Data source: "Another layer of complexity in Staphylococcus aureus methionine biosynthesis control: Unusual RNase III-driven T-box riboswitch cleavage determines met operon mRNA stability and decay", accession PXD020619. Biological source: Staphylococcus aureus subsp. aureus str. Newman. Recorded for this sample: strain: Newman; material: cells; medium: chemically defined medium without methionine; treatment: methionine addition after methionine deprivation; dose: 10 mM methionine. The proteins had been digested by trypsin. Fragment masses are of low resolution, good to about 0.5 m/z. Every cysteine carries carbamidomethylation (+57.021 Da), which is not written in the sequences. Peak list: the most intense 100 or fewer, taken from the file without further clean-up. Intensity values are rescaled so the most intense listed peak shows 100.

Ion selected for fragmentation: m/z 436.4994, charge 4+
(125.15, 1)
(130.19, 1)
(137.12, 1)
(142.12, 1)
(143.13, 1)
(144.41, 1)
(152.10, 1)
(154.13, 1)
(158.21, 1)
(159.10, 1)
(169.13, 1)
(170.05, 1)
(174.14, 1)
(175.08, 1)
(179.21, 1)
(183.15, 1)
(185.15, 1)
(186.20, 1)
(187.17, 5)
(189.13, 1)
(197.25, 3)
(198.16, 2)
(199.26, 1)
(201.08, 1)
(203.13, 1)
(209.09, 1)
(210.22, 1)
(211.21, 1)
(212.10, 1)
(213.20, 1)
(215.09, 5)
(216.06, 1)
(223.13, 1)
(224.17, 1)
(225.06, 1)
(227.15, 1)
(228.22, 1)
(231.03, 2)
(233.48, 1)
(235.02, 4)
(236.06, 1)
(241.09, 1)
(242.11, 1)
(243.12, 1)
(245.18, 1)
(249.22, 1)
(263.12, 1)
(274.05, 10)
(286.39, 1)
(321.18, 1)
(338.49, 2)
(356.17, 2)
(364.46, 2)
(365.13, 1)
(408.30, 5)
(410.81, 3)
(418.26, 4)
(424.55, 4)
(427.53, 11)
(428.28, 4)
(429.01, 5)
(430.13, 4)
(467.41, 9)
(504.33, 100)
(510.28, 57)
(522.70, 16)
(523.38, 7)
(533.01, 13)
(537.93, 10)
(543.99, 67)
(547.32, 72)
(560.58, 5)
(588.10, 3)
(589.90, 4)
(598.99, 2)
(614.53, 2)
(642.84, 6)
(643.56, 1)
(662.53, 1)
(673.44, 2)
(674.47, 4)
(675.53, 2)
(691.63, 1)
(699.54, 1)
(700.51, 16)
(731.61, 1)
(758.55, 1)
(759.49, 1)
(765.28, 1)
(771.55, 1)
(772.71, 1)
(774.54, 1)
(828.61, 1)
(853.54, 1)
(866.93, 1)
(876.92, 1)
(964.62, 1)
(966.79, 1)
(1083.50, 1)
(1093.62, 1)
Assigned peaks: 547.32 y4 | 274.05 y4++ | 642.84 y11++ | 429.01 y11+++ | 700.51 y12++ | 467.41 y12+++ | 510.28 y13+++ | 543.99 y14+++ | 215.09 b2 | 598.99 b11++ | 504.33 y13-H2O+++ | 537.93 y14-H2O+++ | 197.25 b2-H2O | 589.90 b11-H2O++ | 187.17 a2
Proposed peptides:
  LTEDGLTHTLDIIK[Label:13C(6)15N(2)]R[Label:13C(6)15N(4)] 0.99
Modifications: a heavy SILAC label on K14 and a heavy SILAC label on R15 | Chemical formula: C63[13C]12H129N15[15N]6O25 | Monoisotopic mass: 1741.9693 Da | Precursor mass error: -0.5 ppm | Explained intensity: 73% | Backbone bonds with an ion: 5 of 14 | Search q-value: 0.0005 | Protein: Manganese transport regulator (feoA, A0A0H3K6K5) | Location: 62-76 | Neutral mass: 1741.968 Da